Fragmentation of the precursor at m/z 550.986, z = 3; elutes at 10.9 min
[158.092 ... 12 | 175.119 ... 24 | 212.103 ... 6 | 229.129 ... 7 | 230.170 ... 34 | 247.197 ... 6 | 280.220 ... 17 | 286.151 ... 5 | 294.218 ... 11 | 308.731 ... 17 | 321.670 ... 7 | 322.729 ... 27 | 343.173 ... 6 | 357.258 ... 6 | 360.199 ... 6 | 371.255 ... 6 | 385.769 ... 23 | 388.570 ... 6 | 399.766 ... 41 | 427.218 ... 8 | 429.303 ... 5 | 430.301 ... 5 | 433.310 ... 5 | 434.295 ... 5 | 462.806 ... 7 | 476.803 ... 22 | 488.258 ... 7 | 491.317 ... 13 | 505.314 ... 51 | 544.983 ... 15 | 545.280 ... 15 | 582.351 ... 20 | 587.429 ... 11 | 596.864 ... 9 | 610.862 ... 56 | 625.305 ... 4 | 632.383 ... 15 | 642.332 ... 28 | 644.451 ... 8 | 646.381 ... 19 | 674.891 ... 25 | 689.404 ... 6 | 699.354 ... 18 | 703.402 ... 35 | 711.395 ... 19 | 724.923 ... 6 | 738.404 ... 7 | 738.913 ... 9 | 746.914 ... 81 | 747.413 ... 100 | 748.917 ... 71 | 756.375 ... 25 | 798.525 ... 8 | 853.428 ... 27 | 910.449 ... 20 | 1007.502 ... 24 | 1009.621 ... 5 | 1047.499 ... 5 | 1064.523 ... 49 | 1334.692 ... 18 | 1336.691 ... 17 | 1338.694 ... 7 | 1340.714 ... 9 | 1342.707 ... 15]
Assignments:
175.119 → y1
360.199 → y4
488.258 → y6
545.280 → y7
642.332 → y8
321.670 → y8(2+)
699.354 → y9
756.375 → y10
853.428 → y11
427.218 → y11(2+)
910.449 → y12
1007.502 → y13
1064.523 → y14
587.429 → b1
294.218 → b1(2+)
644.451 → b2
322.729 → b2(2+)
371.255 → b3(2+)
798.525 → b4
399.766 → b4(2+)
476.803 → b6(2+)
1009.621 → b7
505.314 → b7(2+)
582.351 → b9(2+)
610.862 → b10(2+)
646.381 → b11(2+)
674.891 → b12(2+)
703.402 → b13(2+)
738.913 → b14(2+)
158.092 → y1-NH3
229.129 → y2-NH3
286.151 → y3-NH3
343.173 → y4-NH3
625.305 → y8-NH3
1047.499 → y14-NH3
544.983 → parent-H2O(3+)
212.103 → internal GPG
230.170 → intact tag
Sequence: [+229.1629]-K[+229.1629]GPGPGGPGGAGGAR
Confidence: 0.99
Modified residues: a TMT 6/10/11-plex tag on the N-terminus and a TMT 6/10/11-plex tag on K1 | Elemental formula: C65[13C]8H121N21[15N]2O20 | Theoretical neutral mass: 1649.9367 Da | Bonds covered: 14 of 14 | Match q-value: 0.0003 | Protein: Neurogranin (Nrgn, Q04940) | Residues: 54-68 | Precursor neutral mass: 1649.936 Da | Order taken from the database: none

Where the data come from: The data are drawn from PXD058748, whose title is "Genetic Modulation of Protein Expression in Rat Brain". This one is from Rattus norvegicus. The protease used was trypsin. Setup: Orbitrap Fusion, HCD.